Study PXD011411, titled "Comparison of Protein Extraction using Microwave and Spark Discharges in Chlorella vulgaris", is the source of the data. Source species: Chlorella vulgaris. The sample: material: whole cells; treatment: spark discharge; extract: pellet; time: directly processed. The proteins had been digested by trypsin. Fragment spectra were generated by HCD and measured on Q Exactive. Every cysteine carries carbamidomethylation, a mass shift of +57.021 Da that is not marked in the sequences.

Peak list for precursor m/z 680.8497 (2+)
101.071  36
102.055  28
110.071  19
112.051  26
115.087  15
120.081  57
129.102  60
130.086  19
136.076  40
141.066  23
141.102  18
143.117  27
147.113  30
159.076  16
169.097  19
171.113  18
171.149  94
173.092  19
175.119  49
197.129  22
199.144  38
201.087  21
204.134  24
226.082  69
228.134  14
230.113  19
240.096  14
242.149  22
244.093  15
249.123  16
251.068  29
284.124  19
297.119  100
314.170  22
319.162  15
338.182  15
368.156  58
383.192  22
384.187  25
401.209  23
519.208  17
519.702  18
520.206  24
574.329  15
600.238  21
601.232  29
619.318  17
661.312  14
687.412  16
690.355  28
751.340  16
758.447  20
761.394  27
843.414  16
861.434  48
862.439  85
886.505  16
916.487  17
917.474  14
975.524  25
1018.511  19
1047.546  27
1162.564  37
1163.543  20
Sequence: VVDSVSLNDLDGK, very high, 99%
Modifications: none
Chemical formula: C57H97N15O23
Calculated monoisotopic mass: 1359.6882 Da
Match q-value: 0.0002
Neutral mass: 1359.685 Da
Residues the ladder does not order: S6-L7, N8-L10
Peak annotations: {"y_1-H2O": 129.102, "y_1-NH3": 130.086, "y_1": 147.113, "a_2": 171.149, "b_2": 199.144, "y_2": 204.134, "b_3": 314.170, "y_3": 319.162, "b_4-H2O": 383.192, "b_4": 401.209, "y_6": 661.312, "y_8-H2O": 843.414, "y_8": 861.434, "y_10": 1047.546, "y_11": 1162.564}